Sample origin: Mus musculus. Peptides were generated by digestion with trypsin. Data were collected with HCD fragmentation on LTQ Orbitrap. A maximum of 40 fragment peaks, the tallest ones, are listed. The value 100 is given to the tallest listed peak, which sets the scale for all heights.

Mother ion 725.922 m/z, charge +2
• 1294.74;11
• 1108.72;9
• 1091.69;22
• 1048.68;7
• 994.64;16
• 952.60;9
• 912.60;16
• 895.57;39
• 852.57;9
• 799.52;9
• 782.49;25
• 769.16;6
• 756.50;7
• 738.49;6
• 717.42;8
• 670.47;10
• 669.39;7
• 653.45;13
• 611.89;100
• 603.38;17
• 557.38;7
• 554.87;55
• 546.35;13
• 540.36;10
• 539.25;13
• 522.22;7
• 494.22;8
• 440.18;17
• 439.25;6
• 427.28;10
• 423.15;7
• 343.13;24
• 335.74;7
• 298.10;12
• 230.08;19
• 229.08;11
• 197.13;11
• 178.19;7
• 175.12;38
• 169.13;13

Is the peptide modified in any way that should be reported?
Yes, record acetylation on the N-terminus.

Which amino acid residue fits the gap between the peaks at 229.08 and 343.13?
Gap of 114.05 observed, consistent with residue mass 114.04 for asparagine (N).

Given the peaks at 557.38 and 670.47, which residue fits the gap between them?
The peaks are 113.09 apart, matching leucine or isoleucine (L/I) with residue mass 113.08.

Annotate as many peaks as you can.
175.12  y(1)+
557.38  y(4)+
670.47  y(5)+
799.52  y(6)+
912.60  y(7)+
1108.72  y(9)+
554.87  y(9)++
611.89  y(10)++
669.39  y(11)++
229.08  b(2)+
343.13  b(3)+
440.18  b(4)+
539.25  b(5)+
427.28  y(3)-NH3+
540.36  y(4)-NH3+
653.45  y(5)-NH3+
782.49  y(6)-NH3+
895.57  y(7)-NH3+
994.64  y(8)-NH3+
1091.69  y(9)-NH3+
546.35  y(9)-NH3++
603.38  y(10)-NH3++
423.15  b(4)-NH3+
522.22  b(5)-NH3+
717.42  p-NH3++
169.13  int. PV-CO
197.13  int. PV
230.08  int. DN
439.25  int. PVLE

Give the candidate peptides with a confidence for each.
(ac)-ADNPVLELLLRR
Match confidence: high

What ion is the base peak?
mz=611.89; ion=y(10)++; description=the last 10 residues (NPVLELLLRR), charge 2+

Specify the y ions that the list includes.
y1, y4, y5, y6, y7, y9, y10 and y11.